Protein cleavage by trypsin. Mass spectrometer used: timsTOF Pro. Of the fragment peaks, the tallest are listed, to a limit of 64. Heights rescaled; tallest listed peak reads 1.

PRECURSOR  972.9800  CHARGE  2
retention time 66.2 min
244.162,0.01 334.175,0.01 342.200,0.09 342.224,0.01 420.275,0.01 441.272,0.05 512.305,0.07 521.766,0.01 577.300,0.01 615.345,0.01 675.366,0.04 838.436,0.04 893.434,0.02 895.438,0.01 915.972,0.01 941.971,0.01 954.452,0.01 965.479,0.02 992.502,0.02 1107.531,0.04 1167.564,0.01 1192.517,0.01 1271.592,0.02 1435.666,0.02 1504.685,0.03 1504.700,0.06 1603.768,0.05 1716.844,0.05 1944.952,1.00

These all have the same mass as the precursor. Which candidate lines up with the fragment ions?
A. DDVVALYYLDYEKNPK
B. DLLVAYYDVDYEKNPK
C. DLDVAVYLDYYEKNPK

Option B, DLLVAYYDVDYEKNPK. The b and y ion matches total 4 for A, 14 for B and 4 for C.

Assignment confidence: 0.99
Peak identities: y2 at 244.162, int VAY at 334.175, b3 at 342.200, b4 at 441.272, b5 at 512.305, y5 at 615.345, b6 at 675.366, b7 at 838.436, y7 at 893.434, y8 at 992.502, y9 at 1107.531, b10 at 1167.564, y12 at 1504.700, y13 at 1603.768, y14 at 1716.844, precursor at 1944.952